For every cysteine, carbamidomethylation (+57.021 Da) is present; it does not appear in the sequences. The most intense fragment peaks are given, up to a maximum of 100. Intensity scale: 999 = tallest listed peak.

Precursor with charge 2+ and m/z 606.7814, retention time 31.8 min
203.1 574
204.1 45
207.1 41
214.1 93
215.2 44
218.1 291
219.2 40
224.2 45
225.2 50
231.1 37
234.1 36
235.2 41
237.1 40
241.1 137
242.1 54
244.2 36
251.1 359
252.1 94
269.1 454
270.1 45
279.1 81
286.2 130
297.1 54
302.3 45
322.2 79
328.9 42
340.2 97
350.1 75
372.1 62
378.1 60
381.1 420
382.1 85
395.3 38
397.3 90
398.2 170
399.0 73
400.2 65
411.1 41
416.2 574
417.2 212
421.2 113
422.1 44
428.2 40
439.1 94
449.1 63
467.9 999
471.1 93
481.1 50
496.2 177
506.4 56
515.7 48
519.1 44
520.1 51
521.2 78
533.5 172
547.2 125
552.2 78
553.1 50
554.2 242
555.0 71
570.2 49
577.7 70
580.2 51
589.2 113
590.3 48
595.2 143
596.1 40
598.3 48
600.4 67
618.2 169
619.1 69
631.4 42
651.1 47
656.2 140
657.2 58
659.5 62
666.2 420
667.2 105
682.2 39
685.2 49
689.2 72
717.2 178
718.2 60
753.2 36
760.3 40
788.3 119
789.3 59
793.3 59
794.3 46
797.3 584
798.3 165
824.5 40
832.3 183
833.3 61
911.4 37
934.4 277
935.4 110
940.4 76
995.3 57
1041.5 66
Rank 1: FMHMAVDYAK
Assignment confidence: 99%
PTMs: none | Monoisotopic mass: 1211.5467 Da | Cleavages seen: 7 of 9 | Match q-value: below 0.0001 | Source protein: Xylose isomerase (xylA, P0CI80) | Residues: 218-227 | Measured neutral mass: 1211.548 Da | Order not fixed by the main ion series: F1-M2, A9-K10
Annotated peaks:
* 467.9 = y(8)^2
* 797.3 = y(7)
* 416.2 = b(3)
* 666.2 = y(6)
* 381.1 = y(3)
* 251.1 = a(2)
* 218.1 = y(2)
* 934.4 = y(8)
* 417.2 = b(3) iso1
* 832.3 = b(7)
* 717.2 = b(6)
* 496.2 = y(4)
* 398.2 = b(3)-18
* 618.2 = b(5)
* 798.3 = y(7) iso1
* 595.2 = y(5)
* 547.2 = b(4)
* 935.4 = y(8) iso1
* 667.2 = y(6) iso1
* 382.1 = y(3) iso1
* 279.1 = b(2)
* 619.1 = b(5) iso1
* 833.3 = b(7) iso1
* 718.2 = b(6) iso1
* 995.3 = b(8)
* 596.1 = y(5) iso1

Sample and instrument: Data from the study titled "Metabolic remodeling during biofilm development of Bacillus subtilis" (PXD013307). The sample was taken from Bacillus subtilis subsp. subtilis NCIB 3610 = ATCC 6051 = DSM 10. Enzyme: trypsin. The technique used to fragment the peptides was HCD. Fragments were measured at unit resolution, so match them within 0.5 m/z.